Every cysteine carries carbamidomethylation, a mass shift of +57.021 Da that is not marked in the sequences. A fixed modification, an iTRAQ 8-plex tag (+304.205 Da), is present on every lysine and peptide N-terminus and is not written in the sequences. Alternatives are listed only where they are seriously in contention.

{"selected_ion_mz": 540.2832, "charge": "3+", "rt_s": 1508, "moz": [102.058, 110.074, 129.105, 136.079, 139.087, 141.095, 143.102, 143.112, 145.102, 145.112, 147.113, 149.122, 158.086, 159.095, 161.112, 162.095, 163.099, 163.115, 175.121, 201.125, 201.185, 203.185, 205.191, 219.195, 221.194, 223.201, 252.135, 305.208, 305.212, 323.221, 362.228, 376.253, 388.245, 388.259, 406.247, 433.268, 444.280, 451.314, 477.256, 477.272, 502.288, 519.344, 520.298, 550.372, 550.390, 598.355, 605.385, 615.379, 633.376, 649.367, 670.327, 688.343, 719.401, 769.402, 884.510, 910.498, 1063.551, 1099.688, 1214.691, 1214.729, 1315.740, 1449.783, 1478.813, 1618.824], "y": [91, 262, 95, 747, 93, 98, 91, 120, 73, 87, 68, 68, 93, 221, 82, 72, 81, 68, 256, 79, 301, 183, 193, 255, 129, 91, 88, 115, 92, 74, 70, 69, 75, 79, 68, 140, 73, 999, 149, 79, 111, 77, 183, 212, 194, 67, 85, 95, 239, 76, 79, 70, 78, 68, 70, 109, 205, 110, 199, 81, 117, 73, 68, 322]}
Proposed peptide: REEMVNYFAR
Certainty: 75%
Observed mass: 1617.828 Da
Fragment matches: y1 175.121 | b6 1063.551 | whole tag 305.212 | y5 670.327 | b3 719.401 | y6 769.402

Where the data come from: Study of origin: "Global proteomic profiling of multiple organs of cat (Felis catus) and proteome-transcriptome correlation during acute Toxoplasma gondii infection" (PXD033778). Sample from Felis catus. Digest: trypsin. The spectra were recorded on TripleTOF 5600.